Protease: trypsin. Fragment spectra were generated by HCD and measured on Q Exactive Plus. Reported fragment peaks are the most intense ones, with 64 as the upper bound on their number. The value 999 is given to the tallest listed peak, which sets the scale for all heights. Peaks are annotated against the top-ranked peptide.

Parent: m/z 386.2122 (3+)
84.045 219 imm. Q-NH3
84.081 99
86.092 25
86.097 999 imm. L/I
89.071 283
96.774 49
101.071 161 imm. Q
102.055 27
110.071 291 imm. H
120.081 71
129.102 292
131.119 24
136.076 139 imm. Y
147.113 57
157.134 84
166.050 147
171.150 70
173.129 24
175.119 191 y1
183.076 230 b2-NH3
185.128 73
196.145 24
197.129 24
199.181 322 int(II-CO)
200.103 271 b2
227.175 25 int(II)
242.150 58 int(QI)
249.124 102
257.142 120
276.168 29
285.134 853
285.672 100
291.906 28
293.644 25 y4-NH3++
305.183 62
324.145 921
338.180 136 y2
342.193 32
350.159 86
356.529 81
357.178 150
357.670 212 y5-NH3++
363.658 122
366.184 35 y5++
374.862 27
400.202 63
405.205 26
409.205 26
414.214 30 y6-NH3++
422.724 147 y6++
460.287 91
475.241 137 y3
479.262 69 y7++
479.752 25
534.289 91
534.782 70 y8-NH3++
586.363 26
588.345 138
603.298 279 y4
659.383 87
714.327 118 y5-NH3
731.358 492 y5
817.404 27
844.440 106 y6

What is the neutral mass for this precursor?
1155.615 Da; that is (m/z − 1.00728) times 3.

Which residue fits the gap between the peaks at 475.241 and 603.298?
Peak-to-peak difference 128.057; matches glutamine (Q), residue mass 128.059.

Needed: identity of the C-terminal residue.
Residue: arginine (R).

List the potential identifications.
AQIIQQHYR
Posterior probability: 0.99
Next best: nothing close